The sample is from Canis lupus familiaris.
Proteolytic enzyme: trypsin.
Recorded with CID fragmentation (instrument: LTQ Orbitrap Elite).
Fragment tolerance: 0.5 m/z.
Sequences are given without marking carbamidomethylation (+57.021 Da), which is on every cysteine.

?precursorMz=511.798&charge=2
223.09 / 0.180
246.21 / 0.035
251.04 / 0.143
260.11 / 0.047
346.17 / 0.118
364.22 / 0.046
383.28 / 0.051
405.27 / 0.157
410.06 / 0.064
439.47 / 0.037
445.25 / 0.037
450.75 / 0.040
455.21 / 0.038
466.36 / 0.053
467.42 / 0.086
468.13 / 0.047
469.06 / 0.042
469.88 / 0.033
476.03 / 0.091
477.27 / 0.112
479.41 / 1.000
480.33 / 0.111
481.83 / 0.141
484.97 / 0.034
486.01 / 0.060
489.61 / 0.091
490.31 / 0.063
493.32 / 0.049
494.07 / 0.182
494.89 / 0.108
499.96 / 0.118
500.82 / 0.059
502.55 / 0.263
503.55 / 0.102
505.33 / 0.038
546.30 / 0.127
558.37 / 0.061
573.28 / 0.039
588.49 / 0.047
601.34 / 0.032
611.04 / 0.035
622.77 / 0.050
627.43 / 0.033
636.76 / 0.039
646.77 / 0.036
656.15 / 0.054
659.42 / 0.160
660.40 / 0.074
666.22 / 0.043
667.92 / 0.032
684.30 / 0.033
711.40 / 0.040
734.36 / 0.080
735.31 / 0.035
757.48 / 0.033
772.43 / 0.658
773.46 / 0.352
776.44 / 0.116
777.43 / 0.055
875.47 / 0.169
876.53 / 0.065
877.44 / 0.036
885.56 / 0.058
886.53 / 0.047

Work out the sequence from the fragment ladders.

A precursor at m/z 511.798 with charge 2+ means a neutral mass of 1021.581 Da.

Take water plus a proton (19.018) as the start and read the y series from the C-terminus:
y(n) 383.28: +364.26 = an open gap
y(n) 546.30: +163.02 = Y
y(n) 659.42: +113.12 = L/I
y(n) 772.43: +113.01 = L/I
y(n) 885.56: +113.13 = L/I
Taking the last y ion from MH+ leaves 137.03 = H

Stepping through the b ions from the N-terminus, beginning from a proton (1.007):
b2 251.04: +250.03 = a gap, perhaps H + L/I, or S + Y
b3 364.22: +113.18 = L/I
b4 477.27: +113.05 = L/I
b6 711.40: +234.13 = a gap, perhaps A + Y, or F + S, or H + P, or M(+15.99) + S
MH+ - H2O - last b ion: 293.18 = a gap, perhaps H + R

Given the precursor mass, the b ion at 711.40 and the y ion at 383.28 break bonds that are 71.08 apart: A

Putting the steps together: HLLLYA(293.18 Da). This is not a full sequence. Mass does not tell L from I, so L stands for either.

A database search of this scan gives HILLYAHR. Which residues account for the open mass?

HR accounts for the 293.18 gap (calc. 293.160).
Total: 1021.582 Da calculated, 1021.581 Da from the precursor.

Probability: 99%
Identified fragments: 772.43 is y6, 773.46 is y6 iso1, 223.09 is a2, 659.42 is y5, 251.04 is b2, 546.30 is y4, 346.17 is b3-H2O, 477.27 is b4, 660.40 is y5 iso1, 885.56 is y7, 383.28 is y3, 364.22 is b3, 711.40 is b6